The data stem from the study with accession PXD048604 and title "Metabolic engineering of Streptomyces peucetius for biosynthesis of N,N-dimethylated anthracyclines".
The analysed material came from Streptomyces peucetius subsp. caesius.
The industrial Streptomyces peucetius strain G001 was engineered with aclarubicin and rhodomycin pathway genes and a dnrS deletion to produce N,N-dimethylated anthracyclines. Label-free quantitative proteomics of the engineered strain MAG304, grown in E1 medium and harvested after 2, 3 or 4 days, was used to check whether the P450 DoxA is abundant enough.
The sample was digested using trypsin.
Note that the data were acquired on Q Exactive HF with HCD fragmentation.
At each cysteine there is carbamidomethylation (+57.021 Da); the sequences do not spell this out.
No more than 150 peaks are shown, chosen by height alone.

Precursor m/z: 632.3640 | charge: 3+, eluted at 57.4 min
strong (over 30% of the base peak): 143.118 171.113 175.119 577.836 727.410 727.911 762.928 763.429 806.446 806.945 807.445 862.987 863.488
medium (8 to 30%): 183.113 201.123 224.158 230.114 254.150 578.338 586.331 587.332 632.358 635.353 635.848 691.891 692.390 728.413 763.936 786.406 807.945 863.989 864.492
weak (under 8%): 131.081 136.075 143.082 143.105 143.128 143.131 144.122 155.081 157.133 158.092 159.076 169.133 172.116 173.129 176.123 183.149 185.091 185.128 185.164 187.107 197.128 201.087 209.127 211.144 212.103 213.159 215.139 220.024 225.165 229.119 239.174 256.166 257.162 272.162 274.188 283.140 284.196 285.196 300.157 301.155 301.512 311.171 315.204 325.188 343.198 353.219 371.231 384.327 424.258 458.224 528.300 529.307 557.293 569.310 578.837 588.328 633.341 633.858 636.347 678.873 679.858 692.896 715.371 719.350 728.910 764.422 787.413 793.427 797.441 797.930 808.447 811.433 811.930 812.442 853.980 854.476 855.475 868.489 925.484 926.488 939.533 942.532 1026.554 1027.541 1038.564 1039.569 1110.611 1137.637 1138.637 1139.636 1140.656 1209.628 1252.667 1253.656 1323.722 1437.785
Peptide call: AVLSAALDVIRAEGPSAVR
Match confidence: high, 99%
Elemental formula: C82H143N25O26
Calculated mass: 1894.0636 Da
Precursor error: +3.5 ppm
Matched intensity: 87%
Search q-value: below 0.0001
Residues the ladder does not order: A1-V2, I10-R11, P15-A17
Assignments:
ion	m/z
int SA-CO	131.081
int AA	143.082
a2	143.118
a2 iso1	144.122
int GP	155.081
int AL-CO	157.133
y1-NH3	158.092
int SA	159.076
b2	171.113
b2 iso1	172.116
int LS-CO	173.129
y1	175.119
y1 iso1	176.123
int LS-H2O	183.113
int PS	185.091
int AL	185.128
int VL-CO	185.164
int AE	201.087
int LS	201.123
int SAA-H2O	212.103
int VL	213.159
int LD	229.119
int SAA	230.114
int LSA-H2O	254.150
int AAL	256.166
y2-NH3	257.162
int LSA	272.162
y2	274.188
b3	284.196
b3 iso1	285.196
int ALD	300.157
int LSAA	343.198
b4-H2O	353.219
b4	371.231
b5-H2O	424.258
y10 2+	528.300
y5	529.307
y6-NH3	569.310
y11 2+	577.836
y11 2+ iso1	578.338
y11 2+ iso2	578.837
y6	586.331
y6 iso1	587.332
parent 3+	632.358
y12 2+	635.353
y13 2+	691.891
y13 2+ iso1	692.390
y13 2+ iso2	692.896
y7	715.371
y14 2+	727.410
y14 2+ iso1	727.911
y14 2+ iso2	728.413
y14 2+ iso3	728.910
y15 2+	762.928
y15 2+ iso1	763.429
y15 2+ iso2	763.936
y8	786.406
y8 iso1	787.413
y16-H2O 2+	797.441
y16-NH3 2+	797.930
y16 2+	806.446
y16 2+ iso1	806.945
y16 2+ iso2	807.445
y16 2+ iso3	807.945
y17-H2O 2+	853.980
y17-NH3 2+	854.476
y17 2+	862.987
y17 2+ iso1	863.488
y17 2+ iso2	863.989
y17 2+ iso3	864.492
y9-NH3	925.484
y9-NH3 iso1	926.488
y10-NH3	1038.564
y10-NH3 iso1	1039.569
y11-NH3	1137.637
y11-NH3 iso1	1138.637
y12-NH3	1252.667